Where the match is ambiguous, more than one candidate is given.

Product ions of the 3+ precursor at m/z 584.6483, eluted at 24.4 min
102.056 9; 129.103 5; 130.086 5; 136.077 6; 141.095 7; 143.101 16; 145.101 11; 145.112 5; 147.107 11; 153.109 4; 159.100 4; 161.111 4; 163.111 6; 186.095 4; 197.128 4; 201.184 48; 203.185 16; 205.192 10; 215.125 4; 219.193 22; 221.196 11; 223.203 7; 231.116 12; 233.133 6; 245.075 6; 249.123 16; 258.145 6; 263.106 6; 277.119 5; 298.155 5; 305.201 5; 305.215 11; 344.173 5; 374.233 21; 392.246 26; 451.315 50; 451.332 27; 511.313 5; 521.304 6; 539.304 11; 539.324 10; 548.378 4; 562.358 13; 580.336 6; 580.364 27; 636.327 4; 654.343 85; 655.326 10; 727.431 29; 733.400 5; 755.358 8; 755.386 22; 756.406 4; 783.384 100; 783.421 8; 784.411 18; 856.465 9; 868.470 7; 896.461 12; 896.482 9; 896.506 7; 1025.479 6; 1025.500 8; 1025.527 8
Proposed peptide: [iTRAQ8plex]-SFDEIEFEK[iTRAQ8plex]
P(correct): 99%
Runners-up: n/a
Modified residues: an iTRAQ 8-plex tag on the N-terminus and an iTRAQ 8-plex tag on K9; Precursor error: -0.5 ppm; Intensity explained: 53%; Backbone bonds with an ion: 8 of 8; Taxon: Arachis hypogaea; Observed mass: 1750.923 Da; Order not shown by the fragments: none
Peak labels: 102.056 is E immonium | 245.075 is int. DE | 249.123 is int. EF-CO | 277.119 is int. EF | 305.215 is cleaved tag | 392.246 is b(1)+ | 451.315 is y(1)+ | 511.313 is a(2)+ | 521.304 is b(2)-H2O+ | 539.304 is b(2)+ | 562.358 is y(2)-H2O+ | 580.364 is y(2)+ | 636.327 is b(3)-H2O+ | 654.343 is b(3)+ | 727.431 is y(3)+ | 755.386 is a(4)+ | 783.384 is b(4)+ | 856.465 is y(4)+ | 868.470 is a(5)+ | 896.461 is b(5)+ | 1025.500 is b(6)+

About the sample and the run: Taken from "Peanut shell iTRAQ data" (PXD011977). Sample from Arachis hypogaea. Sample conditions: run type: fraction series; material: shell; extract: high-pH reversed-phase peptide fraction; itraq channels: mixed treatment conditions. The sample was digested using trypsin. For these measurements the instrument was TripleTOF 5600.